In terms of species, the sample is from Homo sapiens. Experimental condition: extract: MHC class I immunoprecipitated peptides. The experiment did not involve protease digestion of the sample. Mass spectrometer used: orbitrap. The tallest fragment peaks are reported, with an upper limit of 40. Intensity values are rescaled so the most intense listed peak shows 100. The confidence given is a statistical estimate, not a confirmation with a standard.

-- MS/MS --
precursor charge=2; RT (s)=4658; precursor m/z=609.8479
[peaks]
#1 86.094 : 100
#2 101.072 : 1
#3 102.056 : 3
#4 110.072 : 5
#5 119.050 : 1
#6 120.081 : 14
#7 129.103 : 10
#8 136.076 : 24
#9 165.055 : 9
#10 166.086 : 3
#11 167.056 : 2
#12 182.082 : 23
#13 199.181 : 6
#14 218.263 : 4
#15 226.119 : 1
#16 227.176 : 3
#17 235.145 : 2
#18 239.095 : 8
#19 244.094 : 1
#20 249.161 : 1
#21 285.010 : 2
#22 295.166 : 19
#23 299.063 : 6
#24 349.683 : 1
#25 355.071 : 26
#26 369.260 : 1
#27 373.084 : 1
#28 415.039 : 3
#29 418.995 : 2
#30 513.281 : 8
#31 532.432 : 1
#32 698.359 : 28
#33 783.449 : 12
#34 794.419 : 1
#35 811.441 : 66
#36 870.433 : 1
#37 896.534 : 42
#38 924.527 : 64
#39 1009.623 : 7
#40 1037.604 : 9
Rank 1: RLQDQGLILY
Confidence: 99%
Chemical formula: C55H91N15O16 | Theoretical neutral mass: 1217.6768 Da | Explained intensity: 60% | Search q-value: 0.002 | Protein match: DNA-directed DNA/RNA polymerase mu (POLM, Q9NP87) | Location: 353-362
Assigned peaks: 811.441 b7, 924.527 b8, 896.534 a8, 698.359 b6, 136.076 imm Y, 182.082 y1, 295.166 y2, 783.449 a7, 1037.604 b9, 513.281 b4, 1009.623 a9, 199.181 internal LI-CO, 227.176 internal LI, 349.683 b6 2+, 101.072 imm Q, 794.419 b7-NH3, 244.094 internal QD